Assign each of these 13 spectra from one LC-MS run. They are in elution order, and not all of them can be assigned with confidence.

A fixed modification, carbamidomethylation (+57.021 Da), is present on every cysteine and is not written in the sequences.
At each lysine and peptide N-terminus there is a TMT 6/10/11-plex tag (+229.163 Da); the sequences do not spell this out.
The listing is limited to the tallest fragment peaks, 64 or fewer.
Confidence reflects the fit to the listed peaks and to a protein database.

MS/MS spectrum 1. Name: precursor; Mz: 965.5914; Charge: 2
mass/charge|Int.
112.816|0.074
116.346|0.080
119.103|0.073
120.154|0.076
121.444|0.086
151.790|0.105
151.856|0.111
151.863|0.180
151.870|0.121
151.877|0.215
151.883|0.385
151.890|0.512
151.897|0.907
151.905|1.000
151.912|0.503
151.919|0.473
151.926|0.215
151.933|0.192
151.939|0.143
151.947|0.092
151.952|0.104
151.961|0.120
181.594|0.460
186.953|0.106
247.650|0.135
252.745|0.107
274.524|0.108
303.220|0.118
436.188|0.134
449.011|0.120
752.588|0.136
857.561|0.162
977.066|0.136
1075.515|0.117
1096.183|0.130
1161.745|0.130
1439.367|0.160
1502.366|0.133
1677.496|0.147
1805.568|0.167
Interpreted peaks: no ion series assigned
Best candidate: not identified

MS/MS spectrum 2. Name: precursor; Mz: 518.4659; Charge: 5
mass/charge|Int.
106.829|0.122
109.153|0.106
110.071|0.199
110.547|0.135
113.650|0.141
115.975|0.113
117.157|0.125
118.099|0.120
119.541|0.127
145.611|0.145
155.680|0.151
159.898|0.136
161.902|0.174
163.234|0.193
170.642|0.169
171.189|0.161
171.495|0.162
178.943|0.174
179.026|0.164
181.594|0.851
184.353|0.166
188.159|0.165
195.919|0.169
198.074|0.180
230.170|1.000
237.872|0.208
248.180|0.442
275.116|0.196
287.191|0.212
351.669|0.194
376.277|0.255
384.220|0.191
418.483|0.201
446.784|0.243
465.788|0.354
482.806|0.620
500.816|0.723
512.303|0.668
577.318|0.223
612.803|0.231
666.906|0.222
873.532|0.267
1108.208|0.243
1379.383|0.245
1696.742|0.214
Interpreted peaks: no ion series assigned
Best candidate: unassigned

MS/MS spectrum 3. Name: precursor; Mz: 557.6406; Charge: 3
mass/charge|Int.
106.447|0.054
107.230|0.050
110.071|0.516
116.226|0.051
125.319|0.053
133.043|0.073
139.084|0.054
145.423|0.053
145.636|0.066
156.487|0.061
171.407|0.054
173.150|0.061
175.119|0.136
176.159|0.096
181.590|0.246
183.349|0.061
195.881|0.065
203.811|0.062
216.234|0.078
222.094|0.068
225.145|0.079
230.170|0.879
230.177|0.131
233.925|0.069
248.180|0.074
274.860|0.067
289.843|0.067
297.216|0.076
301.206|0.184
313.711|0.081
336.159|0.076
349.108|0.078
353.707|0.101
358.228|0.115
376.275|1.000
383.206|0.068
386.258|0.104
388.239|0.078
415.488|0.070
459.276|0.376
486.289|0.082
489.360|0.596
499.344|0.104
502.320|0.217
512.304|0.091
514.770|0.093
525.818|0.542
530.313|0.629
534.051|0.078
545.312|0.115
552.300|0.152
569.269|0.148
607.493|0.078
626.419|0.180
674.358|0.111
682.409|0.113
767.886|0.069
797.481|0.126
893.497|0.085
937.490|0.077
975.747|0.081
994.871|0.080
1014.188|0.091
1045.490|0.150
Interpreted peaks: 110.071 = H immonium; 133.043 = C(cam) immonium; 230.170 = tag ion; 301.206 = b1; 313.711 = y3 2+; 358.228 = b2; 376.275 = y1; 459.276 = b3; 489.360 = y2; 502.320 = a4; 512.304 = b4-H2O; 530.313 = b4; 626.419 = y3; 797.481 = y5; 1045.490 = b9
Best candidate: AGTAPSCGNHIK
Confidence: 95%

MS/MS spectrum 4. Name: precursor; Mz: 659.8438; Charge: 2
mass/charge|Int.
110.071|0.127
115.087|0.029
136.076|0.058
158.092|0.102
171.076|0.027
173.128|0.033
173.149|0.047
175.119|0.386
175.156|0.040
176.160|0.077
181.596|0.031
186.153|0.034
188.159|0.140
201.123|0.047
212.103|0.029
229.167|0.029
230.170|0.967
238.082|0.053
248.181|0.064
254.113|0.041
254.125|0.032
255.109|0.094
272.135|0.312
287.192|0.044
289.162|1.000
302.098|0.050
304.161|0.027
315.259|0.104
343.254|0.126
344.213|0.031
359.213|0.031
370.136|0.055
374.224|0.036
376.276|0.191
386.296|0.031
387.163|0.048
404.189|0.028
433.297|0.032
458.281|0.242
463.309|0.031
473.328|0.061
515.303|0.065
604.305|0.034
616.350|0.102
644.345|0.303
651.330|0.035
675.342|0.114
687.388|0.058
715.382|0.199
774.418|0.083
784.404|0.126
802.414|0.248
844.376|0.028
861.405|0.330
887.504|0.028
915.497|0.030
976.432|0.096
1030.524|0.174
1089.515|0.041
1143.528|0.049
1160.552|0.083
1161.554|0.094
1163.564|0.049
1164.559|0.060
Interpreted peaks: 158.092 = y1-NH3; 175.119 = y1; 230.170 = tag ion; 272.135 = y2-NH3; 289.162 = y2; 359.213 = b1; 387.163 = y3-NH3; 404.189 = y3; 651.330 = prec-NH3 2+; 774.418 = a5; 784.404 = b5-H2O; 802.414 = b5; 887.504 = a6; 915.497 = b6; 1030.524 = b7
Best candidate: ESQDLLDNR
Confidence: 65%

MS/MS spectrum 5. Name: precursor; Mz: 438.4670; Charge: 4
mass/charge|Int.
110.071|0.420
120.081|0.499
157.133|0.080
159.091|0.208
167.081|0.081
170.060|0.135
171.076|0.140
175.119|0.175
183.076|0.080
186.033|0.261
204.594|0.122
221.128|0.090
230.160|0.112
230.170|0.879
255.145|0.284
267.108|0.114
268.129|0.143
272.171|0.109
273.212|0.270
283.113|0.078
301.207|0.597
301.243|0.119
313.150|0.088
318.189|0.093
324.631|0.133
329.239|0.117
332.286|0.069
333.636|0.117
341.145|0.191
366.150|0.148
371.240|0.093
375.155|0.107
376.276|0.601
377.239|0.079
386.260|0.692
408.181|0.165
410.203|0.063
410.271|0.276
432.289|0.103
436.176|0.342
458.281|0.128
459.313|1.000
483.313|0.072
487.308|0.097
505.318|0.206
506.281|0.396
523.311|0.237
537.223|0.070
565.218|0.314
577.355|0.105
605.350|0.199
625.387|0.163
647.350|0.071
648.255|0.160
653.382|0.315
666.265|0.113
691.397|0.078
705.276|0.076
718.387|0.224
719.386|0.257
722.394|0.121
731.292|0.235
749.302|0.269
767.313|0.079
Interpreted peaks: no ion series assigned
Best candidate: no confident match

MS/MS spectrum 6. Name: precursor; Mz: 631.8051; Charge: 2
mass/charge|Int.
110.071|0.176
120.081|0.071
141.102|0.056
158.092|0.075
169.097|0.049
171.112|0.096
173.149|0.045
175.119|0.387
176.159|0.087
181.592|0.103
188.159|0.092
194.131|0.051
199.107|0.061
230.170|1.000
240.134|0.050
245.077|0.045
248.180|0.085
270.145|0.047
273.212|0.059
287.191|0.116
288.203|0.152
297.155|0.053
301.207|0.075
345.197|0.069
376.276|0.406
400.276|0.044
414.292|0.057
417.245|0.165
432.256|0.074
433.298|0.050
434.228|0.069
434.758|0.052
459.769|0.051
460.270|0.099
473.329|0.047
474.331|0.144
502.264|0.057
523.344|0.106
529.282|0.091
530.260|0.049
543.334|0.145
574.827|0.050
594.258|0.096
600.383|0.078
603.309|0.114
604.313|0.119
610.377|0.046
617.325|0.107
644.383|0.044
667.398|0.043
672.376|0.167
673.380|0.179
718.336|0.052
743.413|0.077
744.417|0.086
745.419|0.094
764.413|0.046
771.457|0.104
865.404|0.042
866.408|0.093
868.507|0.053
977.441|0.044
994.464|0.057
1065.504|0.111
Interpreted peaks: no ion series assigned
Best candidate: no reliable match

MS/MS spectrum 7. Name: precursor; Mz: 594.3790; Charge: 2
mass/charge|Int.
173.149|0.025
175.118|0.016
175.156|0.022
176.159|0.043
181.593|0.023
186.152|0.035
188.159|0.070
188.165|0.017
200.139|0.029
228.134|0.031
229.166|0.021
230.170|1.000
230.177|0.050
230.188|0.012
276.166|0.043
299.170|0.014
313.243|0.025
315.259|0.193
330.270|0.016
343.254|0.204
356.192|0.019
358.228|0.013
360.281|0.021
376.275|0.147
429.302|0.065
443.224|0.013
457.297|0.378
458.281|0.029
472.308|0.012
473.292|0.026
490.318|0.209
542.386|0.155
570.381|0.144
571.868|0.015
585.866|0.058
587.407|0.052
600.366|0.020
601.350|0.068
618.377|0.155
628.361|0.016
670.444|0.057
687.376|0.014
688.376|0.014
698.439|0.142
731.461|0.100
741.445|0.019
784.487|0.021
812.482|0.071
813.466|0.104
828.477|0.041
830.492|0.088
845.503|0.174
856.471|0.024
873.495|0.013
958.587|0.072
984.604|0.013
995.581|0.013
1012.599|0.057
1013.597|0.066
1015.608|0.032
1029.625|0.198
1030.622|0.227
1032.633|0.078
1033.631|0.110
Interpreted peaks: 200.139 = int(NL-CO); 228.134 = int(NL); 230.170 = tag ion; 299.170 = int(NLA); 315.259 = a1; 343.254 = b1; 356.192 = int(NLAG); 376.275 = y1; 429.302 = a2; 457.297 = b2; 472.308 = y2-H2O; 473.292 = y2-NH3; 490.318 = y2; 542.386 = a3; 570.381 = b3; 585.866 = prec-NH3 2+; 600.366 = y4-H2O; 601.350 = y4-NH3; 618.377 = y4; 670.444 = a5; 698.439 = b5; 731.461 = y5; 784.487 = a6; 812.482 = b6; 828.477 = y6-NH3; 845.503 = y6
Best candidate: LNLAGNK
Confidence: 65%

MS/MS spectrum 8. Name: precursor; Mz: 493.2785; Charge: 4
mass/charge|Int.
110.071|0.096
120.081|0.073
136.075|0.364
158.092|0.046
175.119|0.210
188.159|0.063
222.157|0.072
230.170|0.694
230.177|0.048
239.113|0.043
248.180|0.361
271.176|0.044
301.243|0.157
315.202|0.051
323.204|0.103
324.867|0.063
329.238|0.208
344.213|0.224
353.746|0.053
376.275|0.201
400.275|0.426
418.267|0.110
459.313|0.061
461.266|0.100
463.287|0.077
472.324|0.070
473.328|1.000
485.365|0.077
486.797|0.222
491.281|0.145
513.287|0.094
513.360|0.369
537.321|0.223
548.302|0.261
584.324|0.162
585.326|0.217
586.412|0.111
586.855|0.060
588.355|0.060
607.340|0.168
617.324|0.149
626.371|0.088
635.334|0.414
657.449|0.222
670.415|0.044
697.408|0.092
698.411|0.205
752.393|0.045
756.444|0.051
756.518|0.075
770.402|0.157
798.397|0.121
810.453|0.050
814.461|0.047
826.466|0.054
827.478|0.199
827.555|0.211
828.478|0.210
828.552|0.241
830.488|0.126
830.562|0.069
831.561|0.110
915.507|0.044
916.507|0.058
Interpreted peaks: no ion series assigned
Best candidate: unidentified

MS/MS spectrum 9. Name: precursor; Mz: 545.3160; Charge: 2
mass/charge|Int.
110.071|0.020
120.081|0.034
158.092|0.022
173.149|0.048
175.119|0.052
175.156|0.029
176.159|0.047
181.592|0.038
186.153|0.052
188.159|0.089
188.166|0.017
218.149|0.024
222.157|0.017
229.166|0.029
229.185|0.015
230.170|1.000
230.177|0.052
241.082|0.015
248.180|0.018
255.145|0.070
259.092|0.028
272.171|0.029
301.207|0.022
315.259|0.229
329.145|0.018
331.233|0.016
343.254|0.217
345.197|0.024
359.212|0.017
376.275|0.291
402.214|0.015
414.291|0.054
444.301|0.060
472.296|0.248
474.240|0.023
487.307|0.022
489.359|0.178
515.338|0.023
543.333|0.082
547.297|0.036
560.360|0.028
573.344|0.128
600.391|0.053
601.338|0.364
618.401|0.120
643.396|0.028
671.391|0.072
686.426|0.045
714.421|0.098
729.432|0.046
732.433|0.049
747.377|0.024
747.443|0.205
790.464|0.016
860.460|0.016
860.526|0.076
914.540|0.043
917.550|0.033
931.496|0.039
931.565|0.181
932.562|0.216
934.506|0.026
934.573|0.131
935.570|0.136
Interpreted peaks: 120.081 = F immonium; 158.092 = y1-NH3; 175.119 = y1; 230.170 = tag ion; 255.145 = y2-NH3; 272.171 = y2; 315.259 = a1; 343.254 = b1; 402.214 = y3-NH3; 414.291 = b2; 515.338 = a3; 543.333 = b3; 547.297 = y4; 643.396 = a4; 671.391 = b4; 747.377 = y6
Best candidate: LAEQFPR
Confidence: 85%

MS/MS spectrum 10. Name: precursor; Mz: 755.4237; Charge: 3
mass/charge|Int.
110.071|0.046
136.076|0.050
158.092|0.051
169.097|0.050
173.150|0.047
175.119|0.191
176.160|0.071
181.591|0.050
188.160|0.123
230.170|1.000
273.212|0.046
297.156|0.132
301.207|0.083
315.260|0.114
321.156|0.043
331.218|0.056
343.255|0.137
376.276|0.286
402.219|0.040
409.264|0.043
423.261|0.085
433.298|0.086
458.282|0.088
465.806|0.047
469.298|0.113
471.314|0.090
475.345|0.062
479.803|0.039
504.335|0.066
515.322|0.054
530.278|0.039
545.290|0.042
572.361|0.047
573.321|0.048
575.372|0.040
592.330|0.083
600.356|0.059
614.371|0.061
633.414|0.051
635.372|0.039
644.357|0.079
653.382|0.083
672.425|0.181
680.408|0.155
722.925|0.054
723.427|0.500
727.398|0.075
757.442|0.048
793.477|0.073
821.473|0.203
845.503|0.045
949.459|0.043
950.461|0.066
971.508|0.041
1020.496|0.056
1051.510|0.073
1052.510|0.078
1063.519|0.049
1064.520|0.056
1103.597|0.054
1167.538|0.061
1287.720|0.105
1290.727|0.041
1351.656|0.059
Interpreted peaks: 230.170 = tag ion; 273.212 = a1; 301.207 = b1; 376.276 = y1; 433.298 = y2; 469.298 = b3; 504.335 = y3; 575.372 = y4; 635.372 = b5-H2O; 653.382 = b5; 672.425 = y5; 793.477 = a7; 821.473 = b7
Best candidate: APAPSPAPAQVSAAM[+15.9949]PAAGK
Confidence: 90%

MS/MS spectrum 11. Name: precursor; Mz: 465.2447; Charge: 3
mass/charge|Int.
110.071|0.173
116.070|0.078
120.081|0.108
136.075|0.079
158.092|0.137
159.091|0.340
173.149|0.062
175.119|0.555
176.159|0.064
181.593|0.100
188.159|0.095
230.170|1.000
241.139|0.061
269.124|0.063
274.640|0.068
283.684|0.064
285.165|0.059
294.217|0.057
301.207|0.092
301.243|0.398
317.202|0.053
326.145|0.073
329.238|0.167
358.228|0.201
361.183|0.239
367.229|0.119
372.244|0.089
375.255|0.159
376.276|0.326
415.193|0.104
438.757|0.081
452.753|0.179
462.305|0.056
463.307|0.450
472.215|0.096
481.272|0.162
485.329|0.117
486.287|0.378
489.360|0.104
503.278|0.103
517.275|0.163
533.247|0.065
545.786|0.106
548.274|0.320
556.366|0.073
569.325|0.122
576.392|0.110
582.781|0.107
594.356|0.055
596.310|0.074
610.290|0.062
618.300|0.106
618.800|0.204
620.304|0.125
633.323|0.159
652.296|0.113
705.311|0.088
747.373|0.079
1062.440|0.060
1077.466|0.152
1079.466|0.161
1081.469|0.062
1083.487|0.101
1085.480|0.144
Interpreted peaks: no ion series assigned
Best candidate: none found

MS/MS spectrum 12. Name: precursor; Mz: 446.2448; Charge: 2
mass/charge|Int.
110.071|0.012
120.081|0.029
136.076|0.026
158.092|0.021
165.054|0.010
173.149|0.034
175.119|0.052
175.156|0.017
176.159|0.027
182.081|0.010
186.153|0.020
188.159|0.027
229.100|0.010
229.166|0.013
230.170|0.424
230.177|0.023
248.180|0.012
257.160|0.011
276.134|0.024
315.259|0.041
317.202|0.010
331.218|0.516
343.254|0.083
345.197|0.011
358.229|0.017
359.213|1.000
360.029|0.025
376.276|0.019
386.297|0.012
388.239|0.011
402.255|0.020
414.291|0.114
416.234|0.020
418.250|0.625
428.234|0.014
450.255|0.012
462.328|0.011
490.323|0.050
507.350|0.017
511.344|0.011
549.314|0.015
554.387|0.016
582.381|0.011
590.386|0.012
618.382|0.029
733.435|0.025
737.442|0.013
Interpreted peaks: no ion series assigned
Best candidate: no reliable match

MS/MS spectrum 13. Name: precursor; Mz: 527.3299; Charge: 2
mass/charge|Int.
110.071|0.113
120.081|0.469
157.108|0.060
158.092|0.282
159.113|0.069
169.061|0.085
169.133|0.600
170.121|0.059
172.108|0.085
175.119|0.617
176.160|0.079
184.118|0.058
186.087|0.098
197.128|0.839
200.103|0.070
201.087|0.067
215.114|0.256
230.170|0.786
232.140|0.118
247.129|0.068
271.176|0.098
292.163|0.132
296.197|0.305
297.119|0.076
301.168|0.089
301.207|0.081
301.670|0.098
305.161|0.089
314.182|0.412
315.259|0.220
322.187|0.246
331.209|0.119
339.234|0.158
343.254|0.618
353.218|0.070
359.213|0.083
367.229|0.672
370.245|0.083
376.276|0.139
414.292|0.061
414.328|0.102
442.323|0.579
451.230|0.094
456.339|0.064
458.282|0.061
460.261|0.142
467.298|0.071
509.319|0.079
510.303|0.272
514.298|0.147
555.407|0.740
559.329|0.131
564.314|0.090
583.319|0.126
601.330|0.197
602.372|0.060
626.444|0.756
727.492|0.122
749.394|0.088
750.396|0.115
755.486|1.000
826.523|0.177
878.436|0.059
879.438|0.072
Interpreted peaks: no ion series assigned
Best candidate: no reliable match
Part of the spectrum fits: HFSVEGQLEFR (3+, m/z 526.61): 175.119 = y1; 322.187 = y2; 451.230 = y3; 514.298 = b2; 564.314 = y4; 601.330 = b3; 749.394 = y6; 878.436 = y7

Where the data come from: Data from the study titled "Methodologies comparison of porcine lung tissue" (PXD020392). Sample species: Sus scrofa domesticus. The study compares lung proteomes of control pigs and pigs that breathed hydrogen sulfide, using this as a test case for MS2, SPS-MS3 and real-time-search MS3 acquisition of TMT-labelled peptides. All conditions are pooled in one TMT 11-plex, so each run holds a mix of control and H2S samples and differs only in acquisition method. Experimental condition: material: lung tissue; tmt mix: control and hydrogen sulfide inhalation lung samples; fraction: fraction 4. Proteolysis was carried out with trypsin. Precursors were fragmented using HCD; instrument: Orbitrap Fusion Lumos.